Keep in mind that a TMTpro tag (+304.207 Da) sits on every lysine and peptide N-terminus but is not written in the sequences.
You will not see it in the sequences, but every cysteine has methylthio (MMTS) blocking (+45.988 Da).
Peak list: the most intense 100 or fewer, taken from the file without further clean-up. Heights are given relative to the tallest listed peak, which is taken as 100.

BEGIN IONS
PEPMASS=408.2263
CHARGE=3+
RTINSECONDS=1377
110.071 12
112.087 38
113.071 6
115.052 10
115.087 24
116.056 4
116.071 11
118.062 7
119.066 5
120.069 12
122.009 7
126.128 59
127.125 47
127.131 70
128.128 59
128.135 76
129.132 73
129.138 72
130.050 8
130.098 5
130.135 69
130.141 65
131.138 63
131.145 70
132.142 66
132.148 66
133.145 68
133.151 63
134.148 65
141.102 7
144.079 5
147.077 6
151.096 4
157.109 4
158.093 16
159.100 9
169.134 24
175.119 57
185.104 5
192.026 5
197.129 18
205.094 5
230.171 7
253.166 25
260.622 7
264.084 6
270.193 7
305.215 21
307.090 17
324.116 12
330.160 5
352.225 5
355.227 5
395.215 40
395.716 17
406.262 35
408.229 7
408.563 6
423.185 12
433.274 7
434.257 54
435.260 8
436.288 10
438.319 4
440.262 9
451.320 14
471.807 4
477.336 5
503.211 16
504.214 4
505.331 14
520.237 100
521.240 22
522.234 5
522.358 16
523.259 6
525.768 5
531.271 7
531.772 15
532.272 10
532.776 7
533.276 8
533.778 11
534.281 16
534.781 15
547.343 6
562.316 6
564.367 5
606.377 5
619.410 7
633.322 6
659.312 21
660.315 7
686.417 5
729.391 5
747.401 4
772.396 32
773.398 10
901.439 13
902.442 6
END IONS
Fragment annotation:
| m/z | ion |
|---|---|
| 112.087 | imm. R-NH3 |
| 126.128 | tag reporter |
| 127.125 | tag reporter |
| 127.131 | tag reporter |
| 128.128 | tag reporter |
| 128.135 | tag reporter |
| 129.132 | tag reporter |
| 129.138 | tag reporter |
| 130.135 | tag reporter |
| 130.141 | tag reporter |
| 131.138 | tag reporter |
| 131.145 | tag reporter |
| 132.142 | tag reporter |
| 132.148 | tag reporter |
| 133.145 | tag reporter |
| 133.151 | tag reporter |
| 134.148 | tag reporter |
| 157.109 | y1-H2O+ |
| 158.093 | y1-NH3+ |
| 169.134 | int(PV-CO) |
| 175.119 | y1+ |
| 197.129 | int(PV) |
| 260.622 | y4++ |
| 270.193 | int(IR) |
| 305.215 | intact tag |
| 307.090 | y2-NH3+ |
| 324.116 | y2+ |
| 330.160 | y5-NH3++ |
| 352.225 | b3++ |
| 395.215 | y6++ |
| 395.716 | y6++ 13C |
| 406.262 | a1+ |
| 408.229 | prec+++ |
| 408.563 | prec+++ 13C |
| 423.185 | y3+ |
| 434.257 | b1+ |
| 435.260 | b1+ 13C |
| 503.211 | y4-NH3+ |
| 504.214 | y4-NH3+ 13C |
| 520.237 | y4+ |
| 521.240 | y4+ 13C |
| 547.343 | b2+ |
| 659.312 | y5-NH3+ |
| 660.315 | y5-NH3+ 13C |
| 686.417 | b3-NH3+ |
| 772.396 | y6-NH3+ |
| 773.398 | y6-NH3+ 13C |
Candidates, best first: {"EIRPVCR": "99%"}
Mods: only the fixed ones
Chemical formula: C45[13C]7H92N14[15N]2O13S2
Mass error: -6.2 ppm
Intensity explained: 79%
Bonds covered: 6 of 6
Organism: Homo sapiens
Observed mass: 1221.657 Da
Order not shown by the fragments: none

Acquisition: The specimen is from Homo sapiens. Recorded for this sample: strain: LNCaP; material: nuclear lysate. Protein cleavage by trypsin. For these measurements the instrument was Orbitrap Exploris 480 and fragmentation was done by HCD.